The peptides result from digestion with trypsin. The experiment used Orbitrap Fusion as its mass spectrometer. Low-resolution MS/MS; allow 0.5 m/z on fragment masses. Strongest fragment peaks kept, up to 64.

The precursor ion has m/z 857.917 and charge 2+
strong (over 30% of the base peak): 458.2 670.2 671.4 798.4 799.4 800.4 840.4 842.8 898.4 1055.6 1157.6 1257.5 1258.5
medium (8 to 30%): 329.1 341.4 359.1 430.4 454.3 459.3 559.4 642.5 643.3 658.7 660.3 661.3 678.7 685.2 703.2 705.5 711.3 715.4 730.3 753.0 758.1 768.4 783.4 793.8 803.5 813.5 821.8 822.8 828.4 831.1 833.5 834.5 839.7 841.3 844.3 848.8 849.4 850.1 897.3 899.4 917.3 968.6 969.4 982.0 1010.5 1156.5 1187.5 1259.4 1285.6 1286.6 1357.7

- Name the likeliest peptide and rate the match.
  (+42.01)-SASAAETSAVKPDEGPR
Certainty: 99%

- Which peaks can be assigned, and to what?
  m/z 329.1: y3
m/z 359.1: b4
m/z 458.2: y4
m/z 459.3: y4 isotope
m/z 660.3: b7
m/z 670.2: y6
m/z 671.4: y6 isotope
m/z 758.1: y15++
m/z 798.4: y7
m/z 799.4: y7 isotope
m/z 800.4: b9-H2O
m/z 848.8: p-H2O++
m/z 897.3: y8
m/z 917.3: b10
m/z 968.6: y9
m/z 1055.6: y10
m/z 1156.5: y11
m/z 1257.5: b13
m/z 1258.5: b13 isotope
m/z 1285.6: y12